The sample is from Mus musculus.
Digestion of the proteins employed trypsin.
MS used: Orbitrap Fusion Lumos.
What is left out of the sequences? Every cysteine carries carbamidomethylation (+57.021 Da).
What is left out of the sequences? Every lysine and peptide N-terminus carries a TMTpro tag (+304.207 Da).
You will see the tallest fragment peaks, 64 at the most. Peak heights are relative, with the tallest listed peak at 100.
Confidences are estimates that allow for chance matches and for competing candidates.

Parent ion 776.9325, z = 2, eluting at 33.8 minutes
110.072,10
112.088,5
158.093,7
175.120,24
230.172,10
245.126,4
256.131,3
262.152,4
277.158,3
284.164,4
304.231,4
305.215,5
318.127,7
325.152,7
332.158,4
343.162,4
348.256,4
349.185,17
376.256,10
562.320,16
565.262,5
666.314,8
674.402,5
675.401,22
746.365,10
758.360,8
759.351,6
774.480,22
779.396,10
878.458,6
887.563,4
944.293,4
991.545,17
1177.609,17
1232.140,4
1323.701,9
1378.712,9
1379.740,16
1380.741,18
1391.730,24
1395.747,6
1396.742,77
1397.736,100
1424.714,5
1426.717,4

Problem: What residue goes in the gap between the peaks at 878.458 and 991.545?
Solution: The gap comes to 113.087. The residue that fits is leucine or isoleucine (L/I), residue mass 113.084.

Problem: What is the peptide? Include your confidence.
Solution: AGELVLTSESSR
Conf.: 99%

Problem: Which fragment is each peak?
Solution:
175.120  y1
774.480  b5
675.401  b4
1177.609  y11
349.185  y3
991.545  y9
562.320  b3
779.396  y7
376.256  b1
666.314  y6
158.093  y1-NH3
878.458  y8
305.215  cleaved tag
112.088  imm(R-NH3)
565.262  y5
332.158  y3-NH3
262.152  y2
887.563  b6
348.256  a1
245.126  y2-NH3

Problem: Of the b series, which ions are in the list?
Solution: b1, b3, b4, b5 and b6.

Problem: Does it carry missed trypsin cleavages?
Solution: No.

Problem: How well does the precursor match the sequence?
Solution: With a calculated m/z of 776.9287, the error comes to +4.9 ppm.

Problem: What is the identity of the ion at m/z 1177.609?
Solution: m/z 1177.609 = y11; the last 11 residues (GELVLTSESSR), charge 1+.